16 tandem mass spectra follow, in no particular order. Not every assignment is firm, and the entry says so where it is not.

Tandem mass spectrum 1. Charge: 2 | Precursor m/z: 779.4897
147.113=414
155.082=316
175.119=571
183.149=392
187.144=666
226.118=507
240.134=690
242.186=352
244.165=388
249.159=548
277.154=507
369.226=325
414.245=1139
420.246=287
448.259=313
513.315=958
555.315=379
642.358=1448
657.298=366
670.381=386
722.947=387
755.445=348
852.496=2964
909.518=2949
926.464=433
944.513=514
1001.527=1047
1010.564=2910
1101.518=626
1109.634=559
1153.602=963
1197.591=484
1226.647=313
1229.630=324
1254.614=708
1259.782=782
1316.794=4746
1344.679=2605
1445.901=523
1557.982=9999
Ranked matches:
  LKGPLLNK[Methyl]FLTTAK (very low, 35%)
  anything else (medium, 65%)
Fragment matches:
147.11: y1
242.19: b2
420.25: y4
722.95: y13(2+)
1259.78: y11
1316.79: y12
1557.98: p

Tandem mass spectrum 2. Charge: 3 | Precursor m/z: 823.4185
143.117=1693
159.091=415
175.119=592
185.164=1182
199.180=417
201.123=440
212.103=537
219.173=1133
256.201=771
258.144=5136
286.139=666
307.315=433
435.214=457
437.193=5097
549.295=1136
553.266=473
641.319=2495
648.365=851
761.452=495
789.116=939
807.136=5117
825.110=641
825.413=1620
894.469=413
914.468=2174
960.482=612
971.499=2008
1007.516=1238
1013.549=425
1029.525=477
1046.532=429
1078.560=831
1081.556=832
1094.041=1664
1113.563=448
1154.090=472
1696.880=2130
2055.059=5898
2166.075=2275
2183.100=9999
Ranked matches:
  [Carbamidomethyl]-DLQNLMSWRFIMDLVSSLSR (very low, 35%)
  anything else (medium, 65%)
Fragment matches:
159.09: W immonium
175.12: y1
201.12: int. SL
258.14: a2
286.14: b2
549.30: y5
641.32: b5
648.37: y6
761.45: y7
914.47: y15(2+)
960.48: b15(2+)
1007.52: y9
1696.88: y14
2055.06: y17
2166.08: y18-NH3
2183.10: y18

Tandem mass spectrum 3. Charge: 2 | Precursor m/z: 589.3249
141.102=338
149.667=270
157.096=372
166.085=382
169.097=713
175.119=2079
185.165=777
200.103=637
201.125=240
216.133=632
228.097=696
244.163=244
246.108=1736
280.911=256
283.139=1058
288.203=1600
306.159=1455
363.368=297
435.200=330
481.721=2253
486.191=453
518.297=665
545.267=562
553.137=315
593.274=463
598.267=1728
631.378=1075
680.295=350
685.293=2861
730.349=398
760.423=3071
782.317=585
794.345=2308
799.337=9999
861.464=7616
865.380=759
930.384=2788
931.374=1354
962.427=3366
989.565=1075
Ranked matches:
  TSKTEITELR (high, 99%)
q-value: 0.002
Stretches of unproven order: T1-S2, T7-E8
Fragment matches:
175.12: y1
288.20: y2
518.30: y4
631.38: y5
760.42: y6
861.46: y7
989.57: y8

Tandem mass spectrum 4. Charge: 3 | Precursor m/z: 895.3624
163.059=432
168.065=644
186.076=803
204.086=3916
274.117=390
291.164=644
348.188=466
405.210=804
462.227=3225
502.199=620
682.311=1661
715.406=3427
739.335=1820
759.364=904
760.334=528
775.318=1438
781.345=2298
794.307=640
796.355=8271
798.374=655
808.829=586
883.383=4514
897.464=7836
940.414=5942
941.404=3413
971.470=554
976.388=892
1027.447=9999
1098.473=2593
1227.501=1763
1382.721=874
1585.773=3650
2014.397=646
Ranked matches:
  GGGSGFGGESGGSYGGGEEASGSGGGYGGGSGK (fairly high, 90%)
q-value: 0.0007
Stretches of unproven order: G1-E18, G26-Y27, S31-K33
Fragment matches:
291.16: y3
348.19: y4
405.21: y5
462.23: y6
502.20: b7-H2O
682.31: y8
739.34: y9
796.36: y10
883.38: y11
940.41: y12
976.39: b13-H2O
1027.45: y13
1098.47: y14
1227.50: y15

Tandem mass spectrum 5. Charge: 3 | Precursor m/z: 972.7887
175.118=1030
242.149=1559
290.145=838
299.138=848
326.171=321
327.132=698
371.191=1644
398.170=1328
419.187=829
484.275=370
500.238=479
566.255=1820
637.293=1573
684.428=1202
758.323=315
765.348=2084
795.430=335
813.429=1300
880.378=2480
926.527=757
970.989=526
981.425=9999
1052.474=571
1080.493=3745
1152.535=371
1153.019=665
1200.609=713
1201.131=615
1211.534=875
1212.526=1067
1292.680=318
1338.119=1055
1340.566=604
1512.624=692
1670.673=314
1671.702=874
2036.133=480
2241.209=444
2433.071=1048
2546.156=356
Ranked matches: not identified

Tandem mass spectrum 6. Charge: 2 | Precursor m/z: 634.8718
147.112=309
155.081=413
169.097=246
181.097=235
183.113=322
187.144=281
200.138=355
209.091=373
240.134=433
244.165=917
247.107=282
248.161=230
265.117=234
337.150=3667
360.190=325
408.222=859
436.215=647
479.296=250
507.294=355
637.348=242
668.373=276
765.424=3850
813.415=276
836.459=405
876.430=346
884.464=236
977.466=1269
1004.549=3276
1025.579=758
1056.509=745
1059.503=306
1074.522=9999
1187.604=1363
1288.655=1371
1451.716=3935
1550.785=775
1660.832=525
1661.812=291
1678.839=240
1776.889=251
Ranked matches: no confident match

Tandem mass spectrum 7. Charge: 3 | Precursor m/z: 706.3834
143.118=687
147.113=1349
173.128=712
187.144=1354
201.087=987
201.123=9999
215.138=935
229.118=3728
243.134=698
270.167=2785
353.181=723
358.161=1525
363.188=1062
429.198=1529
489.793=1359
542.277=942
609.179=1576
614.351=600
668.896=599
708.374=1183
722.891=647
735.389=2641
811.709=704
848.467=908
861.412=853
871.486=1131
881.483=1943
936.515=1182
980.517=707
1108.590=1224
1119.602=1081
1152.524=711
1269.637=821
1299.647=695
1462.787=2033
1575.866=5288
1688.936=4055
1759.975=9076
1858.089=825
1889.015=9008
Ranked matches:
  DLEALLNSK[Methyl]EAALSTALSEK (medium, 80%)
  anything else (very low, 20%)
Fragment matches:
147.11: y1
201.09: int. EA
201.12: a2
215.14: int. LE-CO
229.12: b2
243.13: int. LE
358.16: b3
363.19: y3
429.20: b4
542.28: b5
722.89: y14-H2O(2+)
735.39: y7
848.47: y8
871.49: y17-H2O(2+)
936.52: y18-NH3(2+)
1119.60: y11
1462.79: y14
1575.87: y15
1688.94: y16
1759.98: y17
1889.02: y18

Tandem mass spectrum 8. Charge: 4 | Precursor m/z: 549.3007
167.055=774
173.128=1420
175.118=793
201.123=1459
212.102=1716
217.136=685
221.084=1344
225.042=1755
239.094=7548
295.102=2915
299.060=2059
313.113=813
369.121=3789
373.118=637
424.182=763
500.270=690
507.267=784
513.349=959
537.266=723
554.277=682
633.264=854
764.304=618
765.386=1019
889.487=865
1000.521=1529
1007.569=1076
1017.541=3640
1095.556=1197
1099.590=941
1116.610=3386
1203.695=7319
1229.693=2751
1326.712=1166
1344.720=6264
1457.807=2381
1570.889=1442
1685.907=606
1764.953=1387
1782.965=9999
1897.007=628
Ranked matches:
  VTPNPDLLDLVQTADEK[Methyl]RR (low, 55%)
  VTPNPDLLDLVQTADE[Methyl]KRR (very low, 15%)
  VTPNPDLLDLVQTAD[Methyl]EKRR (very low, 10%)
  VTPNPDLLDLVQTADEKR[Methyl]R (very low, 5%)
  anything else (very low, 15%)
Same sequence; the site is what is uncertain.
Fragment matches under the best match:
173.13: a2
175.12: y1
201.12: b2
212.10: int. PN
424.18: int. PNPD
500.27: y8-H2O(2+)
537.27: int. PNPDL
554.28: int. PDLLD
889.49: y7
1000.52: y8-NH3
1017.54: y8
1099.59: y9-NH3
1116.61: y9
1229.69: y10
1326.71: y11-H2O
1344.72: y11
1457.81: y12
1570.89: y13
1685.91: y14
1764.95: y15-H2O
1782.97: y15
1897.01: y16

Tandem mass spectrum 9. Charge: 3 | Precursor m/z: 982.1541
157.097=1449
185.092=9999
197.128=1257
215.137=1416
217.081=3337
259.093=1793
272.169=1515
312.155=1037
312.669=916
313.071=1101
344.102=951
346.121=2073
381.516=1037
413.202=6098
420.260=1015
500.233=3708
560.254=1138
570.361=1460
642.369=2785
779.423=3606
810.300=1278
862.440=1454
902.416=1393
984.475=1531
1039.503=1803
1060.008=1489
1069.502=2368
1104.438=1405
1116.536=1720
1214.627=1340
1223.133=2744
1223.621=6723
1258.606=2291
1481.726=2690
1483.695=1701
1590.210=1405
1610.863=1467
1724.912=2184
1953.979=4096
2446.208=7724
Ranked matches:
  [Delta:H(2)C(2)]-TGLDSPTGIDFSDITANSFTVHWIAPR (low, 40%)
  anything else (low, 60%)
Fragment matches:
157.10: a2
185.09: b2
272.17: y2
413.20: b4
500.23: b5
642.37: y5
779.42: y6
1223.13: y22(2+)

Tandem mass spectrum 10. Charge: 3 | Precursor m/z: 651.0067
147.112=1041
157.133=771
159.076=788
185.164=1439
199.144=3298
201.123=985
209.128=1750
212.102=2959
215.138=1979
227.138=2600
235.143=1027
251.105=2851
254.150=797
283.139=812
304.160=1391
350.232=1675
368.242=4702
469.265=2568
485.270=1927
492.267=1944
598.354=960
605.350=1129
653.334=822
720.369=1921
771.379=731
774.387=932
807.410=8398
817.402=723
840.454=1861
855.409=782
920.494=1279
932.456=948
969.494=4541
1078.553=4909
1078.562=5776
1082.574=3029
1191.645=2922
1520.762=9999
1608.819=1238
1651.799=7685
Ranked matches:
  GLTEALAQSSASLNSTRDK as its M+2 isotope (low, 60%)
  anything else (low, 40%)
Fragment matches:
147.11: y1
254.15: b3-H2O
720.37: y6
920.49: y8
1078.55: y10

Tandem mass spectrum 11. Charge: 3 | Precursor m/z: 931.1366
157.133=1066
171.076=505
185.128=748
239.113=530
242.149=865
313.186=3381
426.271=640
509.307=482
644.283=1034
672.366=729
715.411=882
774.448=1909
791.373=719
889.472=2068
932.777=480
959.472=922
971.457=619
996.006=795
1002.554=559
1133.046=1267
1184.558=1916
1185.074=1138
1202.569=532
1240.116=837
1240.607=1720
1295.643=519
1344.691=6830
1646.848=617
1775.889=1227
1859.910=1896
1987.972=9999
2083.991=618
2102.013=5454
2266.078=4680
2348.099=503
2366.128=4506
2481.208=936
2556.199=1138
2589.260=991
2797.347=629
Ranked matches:
  AIQLTYNPDESSKPNMIDAATLK[Formyl]SR (very low, 30%)
  AIQLTYNPDESSKPNMIDAATLKS[Formyl]R (very low, 25%)
  AIQLTYNPDESSKPNMIDAAT[Formyl]LKSR (very low, 20%)
  anything else (very low, 25%)
Same sequence; the site is what is uncertain.
Fragment matches under the best match:
157.13: a2
185.13: b2
242.15: int. IQ
313.19: b3
426.27: b4
509.31: b5-H2O
644.28: int. PDESSK
672.37: b6-H2O
774.45: y7
889.47: y8
1002.55: y9
1133.05: y20(2+)
1240.12: y22(2+)
1344.69: y12
1646.85: y15
1775.89: y16
1987.97: y18
2083.99: y19-H2O
2102.01: y19
2348.10: y21-H2O
2366.13: y21
2589.26: y23-H2O

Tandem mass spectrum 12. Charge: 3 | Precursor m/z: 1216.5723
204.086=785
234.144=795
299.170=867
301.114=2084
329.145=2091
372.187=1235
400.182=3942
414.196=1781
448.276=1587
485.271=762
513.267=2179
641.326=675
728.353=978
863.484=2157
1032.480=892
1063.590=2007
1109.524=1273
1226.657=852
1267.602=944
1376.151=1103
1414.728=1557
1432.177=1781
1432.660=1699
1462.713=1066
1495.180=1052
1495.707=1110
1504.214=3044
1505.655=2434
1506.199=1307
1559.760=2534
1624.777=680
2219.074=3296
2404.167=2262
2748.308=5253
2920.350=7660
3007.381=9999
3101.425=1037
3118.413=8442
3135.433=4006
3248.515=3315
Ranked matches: no peptide assigned

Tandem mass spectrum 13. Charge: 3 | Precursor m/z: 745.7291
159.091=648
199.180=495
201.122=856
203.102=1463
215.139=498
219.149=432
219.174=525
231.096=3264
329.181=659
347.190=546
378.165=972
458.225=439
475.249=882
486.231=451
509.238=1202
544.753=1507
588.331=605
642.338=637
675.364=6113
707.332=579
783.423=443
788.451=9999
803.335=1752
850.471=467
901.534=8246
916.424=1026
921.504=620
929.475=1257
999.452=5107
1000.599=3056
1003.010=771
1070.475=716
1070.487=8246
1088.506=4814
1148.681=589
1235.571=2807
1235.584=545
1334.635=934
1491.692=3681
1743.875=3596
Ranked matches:
  NNEKDMALTAFVLISLQEAK (high, 99%)
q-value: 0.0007
Stretches of unproven order: N1-K4, D5-A7, E18-K20
Fragment matches:
201.12: y2-NH3
215.14: int. LT
329.18: y3-H2O
347.19: y3
458.23: y4-NH3
475.25: y4
486.23: b4
509.24: b9(2+)
544.75: b10(2+)
588.33: y5
675.36: y6
788.45: y7
803.34: b7
901.53: y8
916.42: b8
999.45: b9-H2O
1000.60: y9
1070.49: b10-H2O
1088.51: b10
1235.57: b11
1334.64: b12
1743.88: b16-NH3

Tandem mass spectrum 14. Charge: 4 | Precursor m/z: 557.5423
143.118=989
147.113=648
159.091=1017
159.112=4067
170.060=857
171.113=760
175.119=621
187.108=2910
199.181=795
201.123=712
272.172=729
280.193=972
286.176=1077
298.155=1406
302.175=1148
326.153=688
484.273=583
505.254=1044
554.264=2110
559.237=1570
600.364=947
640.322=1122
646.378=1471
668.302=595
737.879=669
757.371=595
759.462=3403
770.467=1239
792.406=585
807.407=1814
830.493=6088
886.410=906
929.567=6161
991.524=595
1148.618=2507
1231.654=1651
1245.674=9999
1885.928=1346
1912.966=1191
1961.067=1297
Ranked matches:
  WKPPMIDNPSYQGIWK[Methyl]PR (fairly high, 85%)
  anything else (very low, 15%)
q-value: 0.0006
Stretches of unproven order: W1-K2, P3-M5, D7-N8, S10-Q12, G13-I14, W15-K16
Fragment matches:
159.09: W immonium
175.12: y1
272.17: y2
298.16: b2-NH3
326.15: int. PPM
554.26: int. PPMID
600.36: y4
640.32: b5
668.30: int. PPMIDN
737.88: y12(2+)
770.47: y6
1148.62: y9
1245.67: y10
1912.97: y16

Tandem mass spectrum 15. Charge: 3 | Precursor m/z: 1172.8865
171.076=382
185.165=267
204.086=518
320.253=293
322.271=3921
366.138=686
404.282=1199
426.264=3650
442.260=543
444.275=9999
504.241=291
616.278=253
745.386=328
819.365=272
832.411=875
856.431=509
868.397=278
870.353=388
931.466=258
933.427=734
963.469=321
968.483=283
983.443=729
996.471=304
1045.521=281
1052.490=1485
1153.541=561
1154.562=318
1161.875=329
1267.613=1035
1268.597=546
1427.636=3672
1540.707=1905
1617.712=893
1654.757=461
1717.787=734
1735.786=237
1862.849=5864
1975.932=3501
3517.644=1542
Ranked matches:
  N[Deamidated]GHSESSGLIHLEGDTVQIIC[Carbamidomethyl]NTGYSLQNNEK as its M+1 isotope (fairly high, 90%)
Stretches of unproven order: N1-L9, H11-Q18, G24-Y25, L27-Q28, N29-K32
Fragment matches:
504.24: y4
745.39: y6
832.41: y7
870.35: b9
983.44: b10
1052.49: y9
1153.54: y10
1267.61: y11
1427.64: y12
1540.71: y13
1617.71: b16-H2O
1717.79: b17-NH3
1862.85: b18
1975.93: b19

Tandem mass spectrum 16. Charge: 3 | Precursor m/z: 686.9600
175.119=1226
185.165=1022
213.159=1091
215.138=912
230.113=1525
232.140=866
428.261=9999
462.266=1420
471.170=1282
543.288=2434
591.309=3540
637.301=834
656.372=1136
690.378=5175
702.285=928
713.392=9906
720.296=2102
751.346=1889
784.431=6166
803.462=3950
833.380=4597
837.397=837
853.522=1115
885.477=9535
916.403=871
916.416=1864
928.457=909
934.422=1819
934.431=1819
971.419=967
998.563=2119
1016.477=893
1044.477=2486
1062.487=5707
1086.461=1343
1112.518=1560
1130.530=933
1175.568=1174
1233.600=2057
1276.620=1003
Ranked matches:
  C[Carbamidomethyl]YFPYLEN[Deamidated]GYNQNYGR (very low, 30%)
  anything else (medium, 70%)
Fragment matches:
175.12: y1
232.14: y2
471.17: b3
637.30: y5
751.35: y6
971.42: y8
1086.46: y9

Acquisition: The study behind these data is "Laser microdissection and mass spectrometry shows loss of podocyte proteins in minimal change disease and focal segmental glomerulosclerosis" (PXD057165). This sample is of Homo sapiens origin. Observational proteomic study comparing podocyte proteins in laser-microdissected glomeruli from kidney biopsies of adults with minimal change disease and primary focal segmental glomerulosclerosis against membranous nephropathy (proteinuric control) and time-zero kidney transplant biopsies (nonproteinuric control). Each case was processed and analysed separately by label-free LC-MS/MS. FFPE kidney sections on PEN slides, deparaffinized; glomeruli laser-microdissected; proteins extracted by heating at 98°C in Tris/zwittergent, reduced with TCEP, alkylated with iodoacetamide, digested with trypsin/LysC; label-free LC-MS/MS on Q Exactive. Enzyme used for proteolysis: trypsin. Data acquired on Q Exactive.